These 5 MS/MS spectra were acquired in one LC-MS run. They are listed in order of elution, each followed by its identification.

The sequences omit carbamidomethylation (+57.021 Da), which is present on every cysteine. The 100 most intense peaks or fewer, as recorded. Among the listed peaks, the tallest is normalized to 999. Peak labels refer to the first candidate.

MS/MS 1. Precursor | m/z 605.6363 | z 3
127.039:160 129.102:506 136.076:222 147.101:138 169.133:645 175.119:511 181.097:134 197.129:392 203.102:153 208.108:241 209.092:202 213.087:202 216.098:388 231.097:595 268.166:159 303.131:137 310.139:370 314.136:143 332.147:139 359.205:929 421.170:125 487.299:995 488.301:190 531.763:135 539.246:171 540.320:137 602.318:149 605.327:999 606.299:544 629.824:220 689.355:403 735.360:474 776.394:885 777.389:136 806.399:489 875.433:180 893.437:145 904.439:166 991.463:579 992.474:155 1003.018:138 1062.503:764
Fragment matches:
y1 175.12
y3 359.21
y4 487.30
y5 602.32
y6 689.36
y7 776.39
y8 904.44
y9 991.46
y10 1062.50
y10^2+ 531.76
y12^2+ 629.82
b2-H2O 208.11
b2-NH3 209.09
b3-NH3 310.14
b5-H2O 539.25
b7-H2O 735.36
b8-H2O 806.40
b9-H2O 893.44
int(PV-CO) 169.13
int(PV) 197.13
int(TE-CO) 203.10
int(TE-H2O) 213.09
int(SQ) 216.10
int(TE) 231.10
int(PVA) 268.17
int(SQS) 303.13
int(TET-H2O) 314.14
int(TET) 332.15
y4 isotope 488.30
y9 isotope 992.47
Putative peptide: QPTETPVASQSSDKPSR - 0.99
Modifications: none; Theoretical neutral mass: 1813.8806 Da; Share of listed intensity explained: 76%

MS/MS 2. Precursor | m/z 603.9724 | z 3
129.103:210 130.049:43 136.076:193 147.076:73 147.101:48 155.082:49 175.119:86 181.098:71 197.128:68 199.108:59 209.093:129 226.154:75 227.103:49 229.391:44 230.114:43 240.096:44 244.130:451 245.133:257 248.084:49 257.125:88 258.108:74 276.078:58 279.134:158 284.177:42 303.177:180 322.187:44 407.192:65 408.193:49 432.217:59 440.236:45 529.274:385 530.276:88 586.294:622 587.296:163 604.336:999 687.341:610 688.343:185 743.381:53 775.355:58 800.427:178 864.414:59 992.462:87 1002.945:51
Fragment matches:
y1 175.12
y3 303.18
y4 432.22
y5 529.27
y6 586.29
y7 687.34
y8 800.43
b2 227.10
b2-H2O 209.09
b8-H2O 864.41
b9-H2O 992.46
a2 199.11
int(GP) 155.08
int(PK) 226.15
int(EAG-H2O) 240.10
int(EAG) 258.11
y5 isotope 530.28
y6 isotope 587.30
y7 isotope 688.34
Putative peptide: EPPKEETAQLTGPEAGR - 0.99
Modifications: none; Theoretical neutral mass: 1808.8905 Da; Share of listed intensity explained: 49%

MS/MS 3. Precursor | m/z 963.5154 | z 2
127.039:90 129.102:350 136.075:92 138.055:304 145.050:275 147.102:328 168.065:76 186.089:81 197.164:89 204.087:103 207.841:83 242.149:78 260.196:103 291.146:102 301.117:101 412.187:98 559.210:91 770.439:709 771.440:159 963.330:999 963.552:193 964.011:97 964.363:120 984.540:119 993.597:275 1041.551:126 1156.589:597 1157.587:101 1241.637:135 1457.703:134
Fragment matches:
y2 260.20
y7 770.44
y9 984.54
y12 1241.64
y14 1457.70
b10 1041.55
b11 1156.59
y1-H2O 129.10
int(AN) 186.09
int(LQ) 242.15
y7 isotope 771.44
b11 isotope 1157.59
Putative peptide: KVLQSEGEAVDPEANVIK - 0.90
Modifications: none; Theoretical neutral mass: 1925.0106 Da; Share of listed intensity explained: 43%

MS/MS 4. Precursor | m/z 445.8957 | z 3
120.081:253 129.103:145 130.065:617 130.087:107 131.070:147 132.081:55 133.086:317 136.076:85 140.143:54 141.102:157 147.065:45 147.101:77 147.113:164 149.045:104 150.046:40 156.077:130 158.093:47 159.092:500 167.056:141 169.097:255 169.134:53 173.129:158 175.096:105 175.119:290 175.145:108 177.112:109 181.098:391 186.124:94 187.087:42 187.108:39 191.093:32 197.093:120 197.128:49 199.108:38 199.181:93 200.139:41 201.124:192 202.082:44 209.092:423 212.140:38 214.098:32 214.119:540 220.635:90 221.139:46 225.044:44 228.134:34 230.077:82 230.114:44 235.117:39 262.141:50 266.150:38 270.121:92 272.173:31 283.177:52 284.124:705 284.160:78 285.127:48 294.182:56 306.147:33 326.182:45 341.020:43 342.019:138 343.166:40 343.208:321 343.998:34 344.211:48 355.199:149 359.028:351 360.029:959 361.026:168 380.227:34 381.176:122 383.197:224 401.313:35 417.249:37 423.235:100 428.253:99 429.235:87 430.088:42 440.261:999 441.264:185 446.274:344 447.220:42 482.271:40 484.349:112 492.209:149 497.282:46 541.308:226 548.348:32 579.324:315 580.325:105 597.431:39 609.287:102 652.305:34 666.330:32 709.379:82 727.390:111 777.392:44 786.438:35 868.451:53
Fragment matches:
y1 175.12
y3 343.21
y4 440.26
y4^2+ 220.64
y5 541.31
y6 727.39
b6 609.29
y1-NH3 158.09
y3-NH3 326.18
y4-NH3 423.24
y6-H2O 709.38
b2-H2O 209.09
b3-H2O 306.15
b5-H2O 492.21
a2 199.11
int(PPA) 266.15
int(PAD) 284.12
int(PPAD) 381.18
immonium W 159.09
y4^2+ isotope 221.14
int(PAD) isotope 285.13
y3 isotope 344.21
y4 isotope 441.26
Putative peptide: EPPADVWTPPAR - 0.90
Modifications: none; Theoretical neutral mass: 1334.6619 Da; Share of listed intensity explained: 33%

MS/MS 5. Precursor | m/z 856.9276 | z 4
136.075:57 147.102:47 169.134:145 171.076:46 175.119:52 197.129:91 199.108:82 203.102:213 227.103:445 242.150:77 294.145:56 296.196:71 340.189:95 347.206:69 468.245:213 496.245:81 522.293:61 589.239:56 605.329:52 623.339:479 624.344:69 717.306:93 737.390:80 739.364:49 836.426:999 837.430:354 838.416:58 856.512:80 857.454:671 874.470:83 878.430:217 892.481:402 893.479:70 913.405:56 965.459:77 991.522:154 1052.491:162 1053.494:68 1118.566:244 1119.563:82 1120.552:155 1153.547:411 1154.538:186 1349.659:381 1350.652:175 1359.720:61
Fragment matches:
y1 175.12
y3 347.21
y6 739.36
y7 836.43
y8 965.46
y9 1052.49
y10 1153.55
y12 1349.66
b2 199.11
b6 623.34
b9 892.48
b11 1118.57
b13 1359.72
y15-H2O^2+ 838.42
b6-H2O 605.33
b9-H2O 874.47
int(PV-CO) 169.13
int(PV) 197.13
int(PE) 227.10
int(LQ) 242.15
int(PVV) 296.20
int(PEL) 340.19
int(PELQ) 468.25
int(PEPVV) 522.29
immonium Y 136.08
b6 isotope 624.34
y7 isotope 837.43
b9 isotope 893.48
y9 isotope 1053.49
b11 isotope 1119.56
y12 isotope 1350.65
Putative peptide: TPEPVVPTAPELQPSTSTDQPVTSEPTYQATR - 0.90
Modifications: none; Theoretical neutral mass: 3423.6682 Da; Share of listed intensity explained: 72%

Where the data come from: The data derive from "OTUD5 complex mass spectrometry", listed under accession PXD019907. This one is from Homo sapiens. Affinity purification of Flag-tagged OTUD5 from nuclear extracts of a stable Hep3B cell line to identify interacting proteins, in particular E3 ubiquitin ligases. Experimental condition: strain: Hep3B; material: nuclear extract; genotype: stable Flag-OTUD5 overexpression; treatment: bait: Flag-OTUD5; medium: DMEM with 10% FBS; extract: anti-Flag M2 immunoprecipitation. Proteins were cut into peptides with trypsin. Instrument used: Q Exactive HF. Fragmentation used: HCD.